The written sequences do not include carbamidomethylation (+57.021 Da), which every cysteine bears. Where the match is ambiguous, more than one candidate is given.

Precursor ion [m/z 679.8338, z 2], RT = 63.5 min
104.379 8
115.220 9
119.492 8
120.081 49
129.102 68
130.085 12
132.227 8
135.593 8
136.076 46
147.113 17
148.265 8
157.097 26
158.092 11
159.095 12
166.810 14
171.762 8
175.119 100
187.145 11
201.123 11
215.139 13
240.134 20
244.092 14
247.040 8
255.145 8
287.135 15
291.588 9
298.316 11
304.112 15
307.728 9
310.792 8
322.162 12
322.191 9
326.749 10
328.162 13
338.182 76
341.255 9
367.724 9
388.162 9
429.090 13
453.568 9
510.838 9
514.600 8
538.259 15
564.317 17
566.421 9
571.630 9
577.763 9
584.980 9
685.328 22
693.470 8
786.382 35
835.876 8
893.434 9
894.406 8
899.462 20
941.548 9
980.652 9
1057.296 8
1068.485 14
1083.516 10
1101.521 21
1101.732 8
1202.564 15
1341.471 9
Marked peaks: 175.12 is y1 +R, 538.26 is y4 +AYE, 685.33 is y5 +F, 786.38 is y6 +T, 899.46 is y7 +L, 1101.52 is y9 +SD, 1202.56 is y10 +T, 157.10 is b1 +(carb)-L, 158.09 is y1-NH3, 287.14 is y2-NH3, 1083.52 is y9-H2O, 240.13 is b2-H2O, 129.10 is a1, 187.15 is int(LT-CO), 215.14 is int(LT), 304.11 is int(TSD), 120.08 is imm. F, 136.08 is imm. Y
Top candidate: (carb)-LTSDLTFAYER
Probability correct: 99%
Modifications: carbamylation on the N-terminus | Calculated mass: 1357.6514 Da | Precursor error: +1.2 ppm | Cleavages seen: 7 of 10 | Protein match: Beta-hexosaminidase subunit alpha (HEXA, P06865) | Species: Homo sapiens | Residues the ladder does not order: S3-D4, A8-E10

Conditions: organism=Homo sapiens. The sample: clinical group: histologically normal; time: adult; material: CD4+ T cells; extract: basic reversed-phase peptide fractionation; method: basic reversed-phase fractionation, LTQ Orbitrap Velos; fraction: 09. Digest: trypsin. Tandem mass spectra were obtained by HCD.